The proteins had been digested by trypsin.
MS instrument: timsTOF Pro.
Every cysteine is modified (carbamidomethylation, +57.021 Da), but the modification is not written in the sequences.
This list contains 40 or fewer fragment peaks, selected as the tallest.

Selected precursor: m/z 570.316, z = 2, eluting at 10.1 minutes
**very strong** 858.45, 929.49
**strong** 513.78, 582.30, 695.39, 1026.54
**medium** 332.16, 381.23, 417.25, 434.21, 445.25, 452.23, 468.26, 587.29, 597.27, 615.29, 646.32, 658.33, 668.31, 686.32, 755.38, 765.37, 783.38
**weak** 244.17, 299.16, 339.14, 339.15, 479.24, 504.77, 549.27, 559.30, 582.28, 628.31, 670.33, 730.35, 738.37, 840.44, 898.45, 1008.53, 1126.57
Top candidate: IPAYINSHPK, probability 99%
Modifications: none
Formula: C53H82N14O14
Bond coverage: 8 of 9
Taxon: Plasmodium berghei
Neutral mass: 1138.617 Da
Assigned peaks:
- y2+, 244.17
- internal PAY, 332.16
- internal NSH, 339.14
- y3+, 381.23
- a4+, 417.25
- b4+, 445.25
- internal INSH, 452.23
- y4+, 468.26
- y9-H2O++, 504.77
- y9++, 513.78
- y5+, 582.30
- internal PAYINS, 646.32
- y6+, 695.39
- y7-H2O+, 840.44
- y7+, 858.45
- y8+, 929.49
- y9-H2O+, 1008.53
- y9+, 1026.54